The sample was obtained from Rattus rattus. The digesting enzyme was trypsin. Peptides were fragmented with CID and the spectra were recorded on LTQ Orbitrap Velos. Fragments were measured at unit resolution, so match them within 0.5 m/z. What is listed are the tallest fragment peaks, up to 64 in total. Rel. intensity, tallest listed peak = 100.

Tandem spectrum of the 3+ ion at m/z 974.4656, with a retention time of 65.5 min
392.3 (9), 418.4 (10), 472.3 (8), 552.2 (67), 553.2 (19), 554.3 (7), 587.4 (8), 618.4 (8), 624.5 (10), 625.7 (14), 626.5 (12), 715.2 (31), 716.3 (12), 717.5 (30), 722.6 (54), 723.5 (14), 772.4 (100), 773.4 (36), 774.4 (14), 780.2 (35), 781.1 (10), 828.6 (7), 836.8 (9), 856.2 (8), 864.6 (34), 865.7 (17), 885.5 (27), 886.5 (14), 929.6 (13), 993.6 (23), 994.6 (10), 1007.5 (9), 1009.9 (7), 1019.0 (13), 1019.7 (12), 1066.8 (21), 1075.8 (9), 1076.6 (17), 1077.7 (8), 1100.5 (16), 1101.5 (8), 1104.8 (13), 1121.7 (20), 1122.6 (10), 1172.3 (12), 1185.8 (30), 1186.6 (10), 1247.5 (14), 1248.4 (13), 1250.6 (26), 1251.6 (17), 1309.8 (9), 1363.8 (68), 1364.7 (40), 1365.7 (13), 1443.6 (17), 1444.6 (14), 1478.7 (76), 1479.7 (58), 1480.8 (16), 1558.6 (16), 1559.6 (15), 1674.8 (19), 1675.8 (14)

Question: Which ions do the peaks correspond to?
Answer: y4+ at 552.2 | y5+ at 715.2 | y6+ at 772.4 | y7+ at 885.5 | y9+ at 1100.5 | y10+ at 1247.5 | y10++ at 624.5 | y12+ at 1443.6 | y12++ at 722.6 | y13+ at 1558.6 | y13++ at 780.2 | y14++ at 836.8 | b1+ at 418.4 | b3+ at 618.4 | b4+ at 717.5 | b5+ at 864.6 | b6+ at 993.6 | b7+ at 1121.7 | b8+ at 1250.6 | b9+ at 1363.8 | b10+ at 1478.7 | b12+ at 1674.8 | b15++ at 1019.0 | b16++ at 1075.8 | b18++ at 1185.8 | b15-H2O++ at 1009.9 | y4+ isotope at 553.2 | y5+ isotope at 716.3 | y6+ isotope at 773.4 | b5+ isotope at 865.7 | y7+ isotope at 886.5 | b6+ isotope at 994.6 | y9+ isotope at 1101.5 | b7+ isotope at 1122.6 | y10+ isotope at 1248.4 | b8+ isotope at 1251.6 | b9+ isotope at 1364.7 | y12+ isotope at 1444.6 | b10+ isotope at 1479.7 | y13+ isotope at 1559.6 | b12+ isotope at 1675.8

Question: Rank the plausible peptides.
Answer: (+304.21)-LAEVFEQEIDPVM(+15.99)QSLGYC(+57.02)C(+57.02)GR [99%]